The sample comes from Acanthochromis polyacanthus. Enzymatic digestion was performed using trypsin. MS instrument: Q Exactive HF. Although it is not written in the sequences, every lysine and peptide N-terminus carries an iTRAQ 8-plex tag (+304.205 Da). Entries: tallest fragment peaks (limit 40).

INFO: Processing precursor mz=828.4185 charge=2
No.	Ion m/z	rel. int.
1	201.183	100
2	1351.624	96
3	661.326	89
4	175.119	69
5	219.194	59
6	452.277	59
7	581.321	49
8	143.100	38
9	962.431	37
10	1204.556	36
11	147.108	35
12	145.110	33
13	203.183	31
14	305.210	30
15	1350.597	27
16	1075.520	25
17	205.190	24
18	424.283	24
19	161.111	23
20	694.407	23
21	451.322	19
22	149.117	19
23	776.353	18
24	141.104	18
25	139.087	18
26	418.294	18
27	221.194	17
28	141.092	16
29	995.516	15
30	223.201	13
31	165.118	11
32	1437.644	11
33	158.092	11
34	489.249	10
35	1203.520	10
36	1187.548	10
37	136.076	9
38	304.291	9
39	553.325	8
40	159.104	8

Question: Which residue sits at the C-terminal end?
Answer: Arginine [R].

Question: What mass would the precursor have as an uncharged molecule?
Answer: 1654.822 Da, the result of (m/z minus 1.00728) times 2.

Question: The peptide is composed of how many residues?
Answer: The peptide has 11 residues.

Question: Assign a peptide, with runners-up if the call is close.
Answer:
1. FEIWDTAGQER, probability 0.99

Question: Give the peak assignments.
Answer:
  158.09 y1-NH3
  175.12 y1
  305.21 whole tag
  424.28 a1
  452.28 b1
  489.25 y4
  553.33 a2
  581.32 b2
  661.33 y6
  694.41 b3
  776.35 y7
  962.43 y8
  995.52 b5
  1075.52 y9
  1187.55 y10-NH3
  1204.56 y10

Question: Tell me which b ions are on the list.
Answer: b1, b2, b3 and b5.

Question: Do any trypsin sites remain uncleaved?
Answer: None were missed.